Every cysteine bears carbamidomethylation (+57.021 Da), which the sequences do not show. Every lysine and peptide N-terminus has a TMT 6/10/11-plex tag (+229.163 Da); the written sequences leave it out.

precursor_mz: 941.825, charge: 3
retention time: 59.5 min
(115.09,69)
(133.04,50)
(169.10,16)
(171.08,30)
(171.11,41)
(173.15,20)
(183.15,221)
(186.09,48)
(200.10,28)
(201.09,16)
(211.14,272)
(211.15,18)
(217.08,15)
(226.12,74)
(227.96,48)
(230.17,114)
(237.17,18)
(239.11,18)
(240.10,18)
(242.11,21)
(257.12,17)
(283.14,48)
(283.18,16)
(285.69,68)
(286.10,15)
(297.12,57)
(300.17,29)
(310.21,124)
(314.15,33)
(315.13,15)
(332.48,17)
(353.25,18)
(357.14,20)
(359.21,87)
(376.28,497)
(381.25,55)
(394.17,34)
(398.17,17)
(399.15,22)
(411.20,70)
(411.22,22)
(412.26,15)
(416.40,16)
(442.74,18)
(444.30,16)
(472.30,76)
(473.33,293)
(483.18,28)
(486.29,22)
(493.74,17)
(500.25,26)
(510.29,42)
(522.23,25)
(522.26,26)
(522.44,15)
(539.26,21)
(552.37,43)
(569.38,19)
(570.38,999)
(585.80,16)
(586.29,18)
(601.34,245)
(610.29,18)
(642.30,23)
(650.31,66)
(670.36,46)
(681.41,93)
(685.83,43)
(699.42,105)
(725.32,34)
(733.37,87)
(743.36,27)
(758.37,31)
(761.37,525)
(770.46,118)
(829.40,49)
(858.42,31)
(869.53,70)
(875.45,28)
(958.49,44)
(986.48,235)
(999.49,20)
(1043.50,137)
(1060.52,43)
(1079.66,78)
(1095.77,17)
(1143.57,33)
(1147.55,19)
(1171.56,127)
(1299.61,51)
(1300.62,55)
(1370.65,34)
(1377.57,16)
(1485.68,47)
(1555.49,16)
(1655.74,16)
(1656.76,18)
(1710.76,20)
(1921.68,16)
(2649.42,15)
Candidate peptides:
  ELECPQGQQADTSAPLVAEPPK: 99%
Modified residues: only the fixed ones
Chemical formula: C116[13C]8H201N29[15N]2O41S
Monoisotopic mass: 2822.4526 Da
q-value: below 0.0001
Source protein: Titin (sls, Q9I7U4)
Protein's organism: Drosophila melanogaster
Measured neutral mass: 2822.453 Da
Order not fixed by the main ion series: T12-A14, P15-L16
Assignments: 376.28 -> y1 | 473.33 -> y2 | 237.17 -> y2++ | 570.38 -> y3 | 285.69 -> y3++ | 699.42 -> y4 | 770.46 -> y5 | 869.53 -> y6 | 1079.66 -> y8 | 359.21 -> b1 | 472.30 -> b2 | 601.34 -> b3 | 761.37 -> b4 | 858.42 -> b5 | 986.48 -> b6 | 1043.50 -> b7 | 1171.56 -> b8 | 1299.61 -> b9 | 1370.65 -> b10 | 1485.68 -> b11 | 552.37 -> y3-H2O | 681.41 -> y4-H2O | 743.36 -> b4-H2O | 1655.74 -> b13-H2O | 444.30 -> a2 | 733.37 -> a4 | 958.49 -> a6 | 1143.57 -> a8 | 169.10 -> internal AP | 171.11 -> internal VA | 183.15 -> internal PL-CO | 186.09 -> internal QG | 200.10 -> internal QA | 201.09 -> internal AE | 211.14 -> internal PL | 217.08 -> internal DT | 226.12 -> internal PQ | 257.12 -> internal QQ | 283.14 -> internal PQG | 310.21 -> internal PLV | 314.15 -> internal QGQ | 315.13 -> internal QAD | 381.25 -> internal APLV | 411.20 -> internal PQGQ | 510.29 -> internal PLVAE | 539.26 -> internal PQGQQ | 610.29 -> internal PQGQQA | 133.04 -> imm. C(cam) | 230.17 -> whole tag | 1300.62 -> b9 isotope

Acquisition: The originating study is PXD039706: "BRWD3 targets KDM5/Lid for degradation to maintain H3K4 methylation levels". The sample under study is from Drosophila melanogaster. Sample conditions: material: embryos; time: 18-24 h after egg laying; extract: anti-HA immunoprecipitation; mixed conditions: BRWD3-HA IP and Oregon-R control IP, 3 replicates each. Protein digestion was performed with trypsin. Which instrument and fragmentation? Orbitrap Fusion and HCD.